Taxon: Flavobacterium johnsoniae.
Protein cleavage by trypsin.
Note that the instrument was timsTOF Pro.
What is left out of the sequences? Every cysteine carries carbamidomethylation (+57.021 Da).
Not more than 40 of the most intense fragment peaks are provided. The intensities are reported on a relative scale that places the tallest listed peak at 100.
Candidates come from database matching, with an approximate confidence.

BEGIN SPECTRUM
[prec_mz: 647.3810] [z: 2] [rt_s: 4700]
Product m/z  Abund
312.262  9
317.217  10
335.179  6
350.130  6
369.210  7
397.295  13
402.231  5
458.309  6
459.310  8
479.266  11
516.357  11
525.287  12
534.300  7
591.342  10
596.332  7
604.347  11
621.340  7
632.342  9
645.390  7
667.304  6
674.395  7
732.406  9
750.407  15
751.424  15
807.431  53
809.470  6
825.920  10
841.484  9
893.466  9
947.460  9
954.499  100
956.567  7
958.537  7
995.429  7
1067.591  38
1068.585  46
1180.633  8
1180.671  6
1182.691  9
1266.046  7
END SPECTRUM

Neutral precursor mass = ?
Multiplying (m/z − 1.00728) by 2 gives a neutral mass of 1292.747 Da.

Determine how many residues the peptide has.
A total of 11 residues.

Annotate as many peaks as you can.
458.309	y4
750.407	y6
807.431	y7
954.499	y8
1067.591	y9
534.300	y9^2+
1180.671	y10
893.466	b8
604.347	y5-NH3
732.406	y6-H2O
525.287	y9-H2O^2+
312.262	a3
1068.585	y9 isotope

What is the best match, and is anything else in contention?
ILLFGEYGIIR
Confidence: 99%

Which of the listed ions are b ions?
b8.

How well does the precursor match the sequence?
From the calculated m/z, 647.3819, an error of -1.4 ppm follows.